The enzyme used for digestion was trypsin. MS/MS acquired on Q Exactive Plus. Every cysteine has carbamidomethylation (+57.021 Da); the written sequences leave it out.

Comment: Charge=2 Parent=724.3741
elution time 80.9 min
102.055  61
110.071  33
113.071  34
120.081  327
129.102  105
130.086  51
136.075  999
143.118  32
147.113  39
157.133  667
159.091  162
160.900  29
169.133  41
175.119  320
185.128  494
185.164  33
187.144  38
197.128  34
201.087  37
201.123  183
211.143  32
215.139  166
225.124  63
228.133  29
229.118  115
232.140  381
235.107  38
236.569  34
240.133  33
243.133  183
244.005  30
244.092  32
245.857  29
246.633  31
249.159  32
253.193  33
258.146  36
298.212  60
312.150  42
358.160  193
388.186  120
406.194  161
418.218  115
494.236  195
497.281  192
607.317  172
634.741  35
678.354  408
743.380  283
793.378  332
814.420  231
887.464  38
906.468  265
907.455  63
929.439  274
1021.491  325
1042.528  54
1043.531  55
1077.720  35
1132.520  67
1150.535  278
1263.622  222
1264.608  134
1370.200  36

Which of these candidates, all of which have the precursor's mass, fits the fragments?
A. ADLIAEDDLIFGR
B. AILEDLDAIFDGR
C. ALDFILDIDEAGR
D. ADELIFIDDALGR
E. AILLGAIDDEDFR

Answer: B
b and y ions that find a matching peak: 3 for A, 12 for B, 5 for C, 3 for D and 5 for E.

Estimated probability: 0.99
Marked peaks:
immonium E	102.055
immonium F	120.081
a2	157.133
y1	175.119
b2	185.128
internal-DL-CO	201.123
internal-LE-CO	215.139
internal-LE-H2O	225.124
internal-DL	229.118
y2	232.140
internal-LE	243.133
b3	298.212
internal-LED	358.160
y7-H2O^2	388.186
y4	494.236
y5	607.317
y6	678.354
y7	793.378
y8	906.468
y9	1021.491
y10-H2O	1132.520
y10	1150.535
y11	1263.622